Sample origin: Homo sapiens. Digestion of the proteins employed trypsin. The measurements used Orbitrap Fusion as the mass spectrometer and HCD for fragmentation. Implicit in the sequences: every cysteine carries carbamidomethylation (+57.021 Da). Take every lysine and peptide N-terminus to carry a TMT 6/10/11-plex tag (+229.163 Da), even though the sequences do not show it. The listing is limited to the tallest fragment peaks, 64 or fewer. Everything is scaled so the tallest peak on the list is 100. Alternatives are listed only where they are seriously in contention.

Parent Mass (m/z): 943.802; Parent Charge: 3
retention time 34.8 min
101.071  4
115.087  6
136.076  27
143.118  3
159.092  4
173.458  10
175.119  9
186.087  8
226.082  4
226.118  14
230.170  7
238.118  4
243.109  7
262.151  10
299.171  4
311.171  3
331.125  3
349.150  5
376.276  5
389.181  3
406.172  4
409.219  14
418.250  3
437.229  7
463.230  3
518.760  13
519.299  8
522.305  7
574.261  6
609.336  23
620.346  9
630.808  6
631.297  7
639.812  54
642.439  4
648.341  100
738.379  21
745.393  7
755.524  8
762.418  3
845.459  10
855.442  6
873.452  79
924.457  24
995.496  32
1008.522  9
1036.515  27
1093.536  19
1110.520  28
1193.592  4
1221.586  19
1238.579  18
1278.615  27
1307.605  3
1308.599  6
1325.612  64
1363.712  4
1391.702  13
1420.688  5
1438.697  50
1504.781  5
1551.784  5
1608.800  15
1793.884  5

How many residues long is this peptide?
Residue count: 23.

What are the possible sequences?
TSTEPQYGQGILSQDAWESLFSR
Match probability: 99%

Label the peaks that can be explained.
immonium Q	101.071
immonium Y	136.076
immonium W	159.092
y1	175.119
internal GQ	186.087
internal PQ	226.118
cleaved tag	230.170
internal GQG	243.109
y2	262.151
internal QGI	299.171
internal SQD	331.125
internal QYG	349.150
internal PQY	389.181
internal YGQG	406.172
y3	409.219
b2	418.250
b3	519.299
y4	522.305
internal PQYGQ	574.261
y5	609.336
a4	620.346
b4	648.341
y6	738.379
b5	745.393
a6	845.459
b6-18	855.442
b6	873.452
y7	924.457
y8	995.496
a7	1008.522
b7	1036.515
b8	1093.536
y9	1110.520
a9	1193.592
b9	1221.586
y10	1238.579
b10	1278.615
y11-18	1307.605
y11	1325.612
a11	1363.712
b11	1391.702
y12-18	1420.688
y12	1438.697
b12	1504.781
y13	1551.784
y14	1608.800
y16	1793.884